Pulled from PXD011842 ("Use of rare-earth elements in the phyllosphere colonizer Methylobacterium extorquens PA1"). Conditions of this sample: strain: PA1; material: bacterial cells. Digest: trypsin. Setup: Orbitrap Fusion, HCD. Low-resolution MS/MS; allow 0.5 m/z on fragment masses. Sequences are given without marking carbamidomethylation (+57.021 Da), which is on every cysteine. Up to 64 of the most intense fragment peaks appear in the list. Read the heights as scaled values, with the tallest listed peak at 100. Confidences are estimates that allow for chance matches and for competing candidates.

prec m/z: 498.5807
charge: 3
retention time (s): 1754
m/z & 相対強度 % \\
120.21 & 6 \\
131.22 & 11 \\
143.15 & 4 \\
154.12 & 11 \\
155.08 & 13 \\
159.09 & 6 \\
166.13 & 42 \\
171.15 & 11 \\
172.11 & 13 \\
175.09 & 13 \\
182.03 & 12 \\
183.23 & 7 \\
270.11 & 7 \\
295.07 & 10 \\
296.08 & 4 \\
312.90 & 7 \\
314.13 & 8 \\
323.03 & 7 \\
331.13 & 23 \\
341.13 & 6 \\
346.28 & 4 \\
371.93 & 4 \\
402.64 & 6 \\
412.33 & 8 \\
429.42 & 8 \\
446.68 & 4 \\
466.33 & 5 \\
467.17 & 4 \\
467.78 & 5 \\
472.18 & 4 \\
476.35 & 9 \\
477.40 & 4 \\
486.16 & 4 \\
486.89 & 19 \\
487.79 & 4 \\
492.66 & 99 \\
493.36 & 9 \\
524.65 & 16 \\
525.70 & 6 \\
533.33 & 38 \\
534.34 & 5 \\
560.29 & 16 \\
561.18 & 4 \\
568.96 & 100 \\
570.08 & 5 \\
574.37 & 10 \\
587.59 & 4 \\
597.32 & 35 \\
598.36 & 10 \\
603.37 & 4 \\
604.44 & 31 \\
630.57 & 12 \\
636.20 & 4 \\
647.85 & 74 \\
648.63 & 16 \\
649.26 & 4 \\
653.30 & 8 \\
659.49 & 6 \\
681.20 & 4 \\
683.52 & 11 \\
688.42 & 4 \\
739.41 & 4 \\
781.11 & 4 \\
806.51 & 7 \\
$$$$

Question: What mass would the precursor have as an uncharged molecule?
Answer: M = (m/z − 1.00728) × 3 = 1492.720 Da.

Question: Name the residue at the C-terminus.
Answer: Arginine [R].

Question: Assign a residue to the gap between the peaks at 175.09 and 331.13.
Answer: Peak-to-peak difference 156.04; matches arginine (R), residue mass 156.10.

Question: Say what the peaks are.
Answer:
* 120.21 = F immonium
* 166.13 = y2^2+
* 172.11 = a2
* 175.09 = y1
* 182.03 = b2-18
* 270.11 = b3-17
* 314.13 = y2-17
* 331.13 = y2
* 341.13 = b4-17
* 429.42 = b5 or y3-17
* 476.35 = y7^2+
* 492.66 = parent-18^3+
* 533.33 = y8^2+
* 568.96 = y9^2+
* 604.44 = y10^2+
* 647.85 = y11^2+
* 653.30 = b7-18
* 683.52 = y12^2+

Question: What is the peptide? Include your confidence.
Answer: QASAANQFVMDRR (confidence 0.99)

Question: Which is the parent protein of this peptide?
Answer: Alcohol dehydrogenase (adhA, Q49134), residues 363 to 375.

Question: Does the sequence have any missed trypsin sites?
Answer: 1 (after R12).